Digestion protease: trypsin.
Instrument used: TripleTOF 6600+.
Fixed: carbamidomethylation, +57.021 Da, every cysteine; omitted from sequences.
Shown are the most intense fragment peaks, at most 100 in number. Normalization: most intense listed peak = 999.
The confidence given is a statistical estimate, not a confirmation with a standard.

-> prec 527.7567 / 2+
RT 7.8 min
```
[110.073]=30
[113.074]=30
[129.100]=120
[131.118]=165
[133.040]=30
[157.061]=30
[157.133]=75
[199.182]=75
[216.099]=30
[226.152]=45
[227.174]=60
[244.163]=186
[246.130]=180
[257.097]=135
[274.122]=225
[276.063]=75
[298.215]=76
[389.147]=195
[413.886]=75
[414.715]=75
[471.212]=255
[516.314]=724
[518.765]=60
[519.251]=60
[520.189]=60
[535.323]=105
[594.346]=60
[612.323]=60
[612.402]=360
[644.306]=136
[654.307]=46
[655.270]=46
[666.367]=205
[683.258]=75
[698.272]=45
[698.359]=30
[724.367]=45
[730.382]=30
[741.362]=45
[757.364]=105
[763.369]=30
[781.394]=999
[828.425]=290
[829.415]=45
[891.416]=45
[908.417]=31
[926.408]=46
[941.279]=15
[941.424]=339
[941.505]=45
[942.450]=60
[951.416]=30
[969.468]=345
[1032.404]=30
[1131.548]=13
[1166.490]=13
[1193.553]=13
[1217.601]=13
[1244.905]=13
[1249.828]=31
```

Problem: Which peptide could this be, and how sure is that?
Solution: LCDMYKPK (99%)

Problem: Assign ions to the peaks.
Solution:
781.394: y6+
941.424: y7+
471.212: y7++
274.122: b2+
666.367: y5+
389.147: b3+
244.163: y2+
246.130: a2+
535.323: y4+
276.063: internal CD
683.258: b5+
519.251: parent-NH3++
520.189: b4+
908.417: b7+
763.369: y6-H2O+

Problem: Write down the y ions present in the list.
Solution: y2, y4, y5, y6 and y7.

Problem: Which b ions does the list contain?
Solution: b2, b3, b4, b5 and b7.

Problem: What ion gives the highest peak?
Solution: Peak at m/z 781.394, assigned y6+: the last 6 residues (DMYKPK), charge 1+.

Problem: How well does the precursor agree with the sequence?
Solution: Theoretical m/z = 527.7566, thus error = +0.1 ppm.